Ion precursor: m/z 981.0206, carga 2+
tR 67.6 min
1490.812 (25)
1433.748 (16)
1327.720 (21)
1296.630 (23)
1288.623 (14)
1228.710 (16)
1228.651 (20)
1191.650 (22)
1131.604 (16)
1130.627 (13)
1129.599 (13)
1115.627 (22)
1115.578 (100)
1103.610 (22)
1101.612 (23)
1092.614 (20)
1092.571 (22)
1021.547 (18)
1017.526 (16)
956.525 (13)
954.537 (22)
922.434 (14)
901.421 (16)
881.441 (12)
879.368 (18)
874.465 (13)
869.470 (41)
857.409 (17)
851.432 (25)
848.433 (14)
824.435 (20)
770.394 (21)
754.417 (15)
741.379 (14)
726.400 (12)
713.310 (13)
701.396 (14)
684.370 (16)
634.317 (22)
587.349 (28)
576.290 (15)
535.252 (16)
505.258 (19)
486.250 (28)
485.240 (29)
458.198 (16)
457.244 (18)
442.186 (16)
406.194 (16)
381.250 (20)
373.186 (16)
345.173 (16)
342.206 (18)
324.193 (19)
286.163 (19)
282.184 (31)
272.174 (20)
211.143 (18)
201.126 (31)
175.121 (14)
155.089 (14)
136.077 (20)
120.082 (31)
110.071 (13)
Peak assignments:
175.121 → y1 +R
576.290 → y4 +QC(+57.02)L
1115.578 → y9
1228.651 → y10 +I
1327.720 → y11 +V
1490.812 → y12 +Y
342.206 → b3 +EVL
634.317 → b5 +EY
324.193 → b3-H2O
201.126 → a2
136.077 → immonium Y
Proposed sequence: EVLEYVIPELSIQC(+57.02)LR (0.90)
Chemical formula: C88H145N21O27S | Precursor mass error: -3.7 ppm | Backbone bonds with an ion: 7 of 15 | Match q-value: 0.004

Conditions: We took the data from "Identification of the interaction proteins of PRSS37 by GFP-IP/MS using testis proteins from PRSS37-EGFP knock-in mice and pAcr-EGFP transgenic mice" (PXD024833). The specimen is from Mus musculus. Conditions of this sample: material: testis; genotype: PRSS37-EGFP knock-in heterozygous; extract: anti-GFP immunoprecipitation. Enzyme: trypsin. Data were collected on TripleTOF 5600.